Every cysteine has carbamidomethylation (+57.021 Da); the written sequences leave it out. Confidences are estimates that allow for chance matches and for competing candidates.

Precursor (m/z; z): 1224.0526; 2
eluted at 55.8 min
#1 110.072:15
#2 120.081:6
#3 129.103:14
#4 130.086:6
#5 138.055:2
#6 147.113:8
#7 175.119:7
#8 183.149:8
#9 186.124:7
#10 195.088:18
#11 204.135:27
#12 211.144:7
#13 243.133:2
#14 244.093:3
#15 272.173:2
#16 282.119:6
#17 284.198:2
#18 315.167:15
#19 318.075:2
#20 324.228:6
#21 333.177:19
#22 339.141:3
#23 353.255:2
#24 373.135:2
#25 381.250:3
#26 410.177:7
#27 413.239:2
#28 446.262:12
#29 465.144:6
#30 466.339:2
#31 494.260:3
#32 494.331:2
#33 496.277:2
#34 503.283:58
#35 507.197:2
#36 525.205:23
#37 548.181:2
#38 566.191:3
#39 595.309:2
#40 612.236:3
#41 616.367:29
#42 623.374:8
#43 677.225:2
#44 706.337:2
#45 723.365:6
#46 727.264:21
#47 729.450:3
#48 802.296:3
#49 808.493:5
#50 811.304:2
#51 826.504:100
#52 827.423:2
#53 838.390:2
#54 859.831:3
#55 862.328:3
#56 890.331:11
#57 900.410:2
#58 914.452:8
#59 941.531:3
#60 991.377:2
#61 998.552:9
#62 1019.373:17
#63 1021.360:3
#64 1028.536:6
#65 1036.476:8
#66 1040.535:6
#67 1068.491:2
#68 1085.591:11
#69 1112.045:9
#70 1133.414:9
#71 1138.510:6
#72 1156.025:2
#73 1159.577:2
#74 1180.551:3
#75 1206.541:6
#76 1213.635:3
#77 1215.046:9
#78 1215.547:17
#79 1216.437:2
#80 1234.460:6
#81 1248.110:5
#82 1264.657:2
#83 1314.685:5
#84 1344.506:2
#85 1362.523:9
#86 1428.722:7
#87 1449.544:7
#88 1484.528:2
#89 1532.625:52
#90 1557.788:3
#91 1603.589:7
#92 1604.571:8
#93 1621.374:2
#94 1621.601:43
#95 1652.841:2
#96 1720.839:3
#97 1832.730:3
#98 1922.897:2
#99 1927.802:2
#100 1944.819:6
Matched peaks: {"147.113": "y1", "204.135": "y2", "333.177": "y3", "446.262": "y4", "503.283": "y5", "616.367": "y6", "729.450": "y7", "826.504": "y8", "941.531": "y9", "998.552": "y10", "1085.591": "y11", "1213.635": "y12", "1314.685": "y13", "1428.722": "y14", "1557.788": "y15", "1720.839": "y16", "1922.897": "y18", "195.088": "b2", "282.119": "b3", "339.141": "b4", "410.177": "b5", "525.205": "b6", "612.236": "b7", "727.264": "b8", "890.331": "b9", "1019.373": "b10", "1133.414": "b11", "1234.460": "b12", "1362.523": "b13", "1449.544": "b14", "1621.601": "b16", "811.304": "b16^2", "859.831": "b17^2", "1944.819": "b19", "129.103": "y1-H2O", "130.086": "y1-NH3", "186.124": "y2-H2O", "315.167": "y3-H2O", "808.493": "y8-H2O", "507.197": "b6-H2O", "1344.506": "b13-H2O", "1603.589": "b16-H2O", "1604.571": "b16-NH3", "802.296": "b16-H2O^2", "1927.802": "b19-NH3", "862.328": "a9", "991.377": "a10", "1215.046": "parent-H2O^2", "1215.547": "parent-NH3^2", "183.149": "int PL-CO", "211.144": "int PL", "243.133": "int LE", "244.093": "int EN", "284.198": "int LLG", "324.228": "int PLL", "381.250": "int PLLG", "413.239": "int LGLE", "494.331": "int PLLGL", "623.374": "int PLLGLE", "110.072": "immonium H"}
Peptide candidates:
- HGSGADSDYENTQSGDPLLGLEGK 0.99
Elemental formula: C101H155N29O42; Precursor error: +0.9 ppm; Protein: ARF GTPase-activating protein GIT1 (GIT1, Q9Y2X7); Position in protein: 590-613; Measured neutral mass: 2446.091 Da; Stretches of unproven order: H1-G2

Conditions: Sample source (organism): Homo sapiens. Experimental condition: material: kidney tissue; method: LC-MS/MS, Q Exactive HF. Proteins were proteolysed with trypsin. Method used for fragmentation: HCD.